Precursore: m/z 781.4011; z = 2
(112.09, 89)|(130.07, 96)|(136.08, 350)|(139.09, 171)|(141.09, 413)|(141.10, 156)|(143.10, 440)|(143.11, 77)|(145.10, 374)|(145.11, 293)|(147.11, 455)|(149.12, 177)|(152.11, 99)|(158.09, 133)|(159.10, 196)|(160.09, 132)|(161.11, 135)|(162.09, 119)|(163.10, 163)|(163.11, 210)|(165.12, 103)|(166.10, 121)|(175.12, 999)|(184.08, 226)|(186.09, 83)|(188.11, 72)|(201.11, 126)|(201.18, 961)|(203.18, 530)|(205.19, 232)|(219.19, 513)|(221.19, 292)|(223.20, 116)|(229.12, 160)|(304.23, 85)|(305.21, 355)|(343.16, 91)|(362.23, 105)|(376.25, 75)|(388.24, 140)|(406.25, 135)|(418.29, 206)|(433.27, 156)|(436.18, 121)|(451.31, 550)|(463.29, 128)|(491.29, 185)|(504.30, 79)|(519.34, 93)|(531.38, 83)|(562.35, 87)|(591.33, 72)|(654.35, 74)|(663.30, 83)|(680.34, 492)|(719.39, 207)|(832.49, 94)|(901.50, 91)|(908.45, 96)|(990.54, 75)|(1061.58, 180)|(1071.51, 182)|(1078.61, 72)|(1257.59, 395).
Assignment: [iTRAQ8plex]-WYIDNLYDR 99%
Mods: an iTRAQ 8-plex tag on the N-terminus; Chemical formula: C66[13C]7H104N17[15N]O20; Calculated mass: 1560.7879 Da; Share of listed intensity explained: 22%; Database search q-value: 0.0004; Source protein: NADH dehydrogenase subunit 5 (ndhF1, B0JLM9); Protein positions: 607-615; Protein's organism: Microcystis aeruginosa; Order not shown by the fragments: I3-D4, N5-D8
Ion assignments:
y1 175.12
y5 680.34
Imm-Y 136.08
b1 491.29
y8 1071.51
y1-NH3 158.09
a1 463.29
y3-NH3 436.18
y7 908.45
internal-IDN 343.16
Imm-R-NH3 112.09
y5-NH3 663.30
b2 654.35

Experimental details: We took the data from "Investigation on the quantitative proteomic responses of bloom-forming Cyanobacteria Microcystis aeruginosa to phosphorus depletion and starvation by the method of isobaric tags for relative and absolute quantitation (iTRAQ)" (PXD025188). The material is from Microcystis aeruginosa. Cells ground in liquid nitrogen, TCA/acetone precipitation, SDT lysis, FASP trypsin digestion, 8-plex iTRAQ labelling, pooled, SCX fractionation into 15 fractions, C18 nanoLC-MS/MS (60 min) on Q Exactive, positive mode, top-10 HCD. Experimental condition: strain: FACHB-905; material: cells; medium: BG-11 with varied phosphorus; time: 7 days; mixed conditions: phosphorus 5.4 mg/L (2 replicates), 0.054 mg/L (3 replicates), 0 mg/L (3 replicates); fraction: SCX fraction 5. Protease: trypsin. Instrument: Q Exactive HF, HCD.